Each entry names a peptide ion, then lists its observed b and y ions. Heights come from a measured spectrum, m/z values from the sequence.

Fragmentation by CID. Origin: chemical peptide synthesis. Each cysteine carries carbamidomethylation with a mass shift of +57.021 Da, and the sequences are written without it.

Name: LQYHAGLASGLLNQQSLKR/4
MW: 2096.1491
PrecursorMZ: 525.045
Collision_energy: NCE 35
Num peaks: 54
152.1106 1 y(2)++
168.4482 1 y(4)+++
175.1190 17 y(1)
211.1344 4 y(5)+++
242.1499 242 b(2)
252.1686 9 y(4)++
253.8206 3 y(6)+++
271.6397 24 b(4)++
291.8349 2 y(7)+++
303.2139 16 y(2)
307.1583 44 b(5)++
316.1979 12 y(5)++
329.5296 39 y(8)+++
367.2242 87 y(9)+++
380.2272 37 y(6)++
386.2314 37 y(10)+++
392.2110 146 b(7)++
405.2133 46 b(3)
427.7296 228 b(8)++
437.2487 489 y(7)++
438.9211 167 y(12)+++
471.2456 118 b(9)++
476.6158 28 y(13)+++
499.7563 94 b(10)++
503.3300 43 y(4)
542.2722 204 b(4)
550.3328 200 y(9)++
556.2984 75 b(11)++
564.9883 77 y(16)+++
578.8435 608 y(10)++
622.3595 999 y(11)++
631.3886 33 y(5)
641.6864 8 b(18)+++
657.8781 856 y(12)++
662.0289 296 y(18)+++
670.3307 101 b(6)
714.4201 100 y(13)++
733.8912 68 b(14)++
742.9308 257 y(14)++
759.4471 19 y(6)
778.4493 289 y(15)++
783.4148 212 b(7)
841.4365 6 b(16)++
846.9788 14 y(16)++
854.4519 186 b(8)
873.4901 17 y(7)
928.5105 1 y(17)++
941.4839 23 b(9)
986.5742 6 y(8)
992.5398 1 y(18)++
998.5054 49 b(10)
1111.5895 14 b(11)
1314.7488 1 y(12)
1338.7164 1 b(13)

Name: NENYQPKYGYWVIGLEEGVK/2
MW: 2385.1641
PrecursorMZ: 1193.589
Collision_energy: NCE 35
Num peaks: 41
358.1357 33 b(3)
432.2453 82 y(4)
521.1990 202 b(4)
561.2878 104 y(5)
565.3162 2 y(10)++
629.2804 3 b(10)++
649.2576 127 b(5)
674.3719 44 y(6)
675.3586 21 y(12)++
722.3200 8 b(11)++
731.3934 479 y(7)
746.3104 19 b(6)
756.8903 5 y(13)++
820.9377 20 y(14)++
828.3963 17 b(13)++
844.4775 337 y(8)
856.9070 21 b(14)++
869.4642 223 y(15)++
874.4053 31 b(7)
913.4490 14 b(15)++
933.4935 17 y(16)++
943.5459 193 y(9)
1037.4686 163 b(8)
1071.0023 48 b(18)++
1094.4901 43 b(9)
1120.5366 62 b(19)++
1129.6252 278 y(10)
1136.5679 89 y(19)++
1257.5535 50 b(10)
1292.6885 89 y(11)
1349.7100 520 y(12)
1443.6328 47 b(11)
1512.7733 322 y(13)
1542.7012 108 b(12)
1640.8683 78 y(14)
1655.7853 163 b(13)
1712.8068 37 b(14)
1737.9210 999 y(15)
1825.8907 47 b(15)
1865.9796 39 y(16)
1954.9333 51 b(16)

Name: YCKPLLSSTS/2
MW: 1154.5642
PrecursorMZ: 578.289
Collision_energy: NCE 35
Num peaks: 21
207.0975 108 y(2)
294.1296 67 y(3)
324.1013 648 b(2)
381.1616 141 y(4)
416.7424 3 y(8)++
431.7282 26 b(7)++
452.1962 265 b(3)
475.2442 56 b(8)++
494.2457 220 y(5)
496.7577 36 y(9)++
525.7681 646 b(9)++
549.2490 7 b(4)
607.3297 10 y(6)
662.3331 167 b(5)
704.3825 580 y(7)
775.4171 794 b(6)
832.4775 999 y(8)
862.4492 493 b(7)
949.4811 311 b(8)
992.5081 50 y(9)
1050.5288 27 b(9)

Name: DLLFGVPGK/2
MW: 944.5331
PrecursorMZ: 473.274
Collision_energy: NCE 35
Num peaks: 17
147.1128 5 y(1)
204.1343 16 y(2)
229.1183 447 b(2)
229.1421 447 y(5)++
301.1870 578 y(3)
342.2024 564 b(3)
359.2183 124 y(7)++
400.2554 65 y(4)
415.7604 9 y(8)++
457.2769 486 y(5)
489.2708 240 b(4)
546.2922 61 b(5)
604.3453 999 y(6)
645.3607 491 b(6)
717.4294 651 y(7)
742.4134 14 b(7)
799.4349 5 b(8)

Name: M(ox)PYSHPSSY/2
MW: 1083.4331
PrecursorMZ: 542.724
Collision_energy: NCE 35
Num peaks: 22
182.0812 191 y(1)
245.0954 121 b(2)
269.1132 215 y(2)
295.6321 1 y(5)++
339.1481 2 y(6)++
356.1452 40 y(3)
365.1549 19 b(6)++
408.1588 302 b(3)
408.6709 302 b(7)++
420.6798 62 y(7)++
452.1869 243 b(8)++
453.1980 999 y(4)
469.2061 111 y(8)++
495.1908 58 b(4)
590.2569 66 y(5)
632.2497 665 b(5)
677.2889 258 y(6)
729.3025 26 b(6)
816.3345 165 b(7)
840.3522 330 y(7)
903.3665 54 b(8)
937.4050 145 y(8)

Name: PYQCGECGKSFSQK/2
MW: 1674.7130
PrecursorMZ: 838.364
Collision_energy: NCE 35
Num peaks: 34
261.1234 127 b(2)
275.1714 46 y(2)
362.2034 278 y(3)
389.1819 445 b(3)
391.2138 5 y(7)++
471.2291 42 y(8)++
509.2718 219 y(4)
549.2126 181 b(4)
564.2611 40 y(10)++
584.2315 27 b(10)++
596.3038 948 y(5)
606.2341 65 b(5)
644.2764 121 y(11)++
657.7657 20 b(11)++
701.2817 75 b(12)++
708.3057 608 y(12)++
724.3988 153 y(6)
735.2767 452 b(6)
765.3110 371 b(13)++
781.4203 572 y(7)
789.8374 544 y(13)++
895.3073 245 b(7)
941.4509 792 y(8)
952.3287 122 b(8)
1070.4935 190 y(9)
1080.4237 648 b(9)
1127.5150 824 y(10)
1167.4558 118 b(10)
1287.5457 999 y(11)
1314.5242 446 b(11)
1401.5562 185 b(12)
1415.6042 121 y(12)
1529.6147 75 b(13)
1578.6675 29 y(13)

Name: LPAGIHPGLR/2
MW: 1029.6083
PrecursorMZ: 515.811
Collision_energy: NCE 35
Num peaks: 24
175.1190 90 y(1)
211.1441 44 b(2)
282.1812 44 b(3)
288.2030 88 y(2)
290.1717 33 y(5)++
295.1765 32 b(6)++
339.2027 96 b(4)
345.2245 37 y(3)
346.7137 21 y(6)++
372.2136 21 b(8)++
375.2245 107 y(7)++
410.7430 245 y(8)++
442.2773 284 y(4)
452.2867 170 b(5)
459.2694 999 y(9)++
579.3362 353 y(5)
589.3456 167 b(6)
686.3984 47 b(7)
692.4202 55 y(6)
743.4199 24 b(8)
749.4417 158 y(7)
820.4788 175 y(8)
856.5040 49 b(9)
917.5316 36 y(9)

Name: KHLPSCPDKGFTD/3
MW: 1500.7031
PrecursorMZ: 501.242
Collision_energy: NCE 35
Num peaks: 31
190.1263 3 b(3)++
235.0925 140 y(2)
266.1612 38 b(2)
282.1686 57 b(5)++
284.1423 21 y(5)++
362.1840 581 b(6)++
379.2452 260 b(3)
382.1609 19 y(3)
390.1821 534 y(7)++
410.7104 85 b(7)++
439.1823 63 y(4)
468.2238 260 b(8)++
470.1975 204 y(8)++
476.2980 212 b(4)
513.7135 47 y(9)++
532.2713 61 b(9)++
560.7820 35 b(10)++
562.2399 493 y(10)++
563.3300 128 b(5)
567.2773 129 y(5)
618.7819 221 y(11)++
634.3162 379 b(11)++
682.3043 63 y(6)
684.8401 999 b(12)++
687.3113 390 y(12)++
723.3607 219 b(6)
779.3570 625 y(7)
935.4404 11 b(8)
939.3876 16 y(8)
1026.4197 10 y(9)
1063.5353 4 b(9)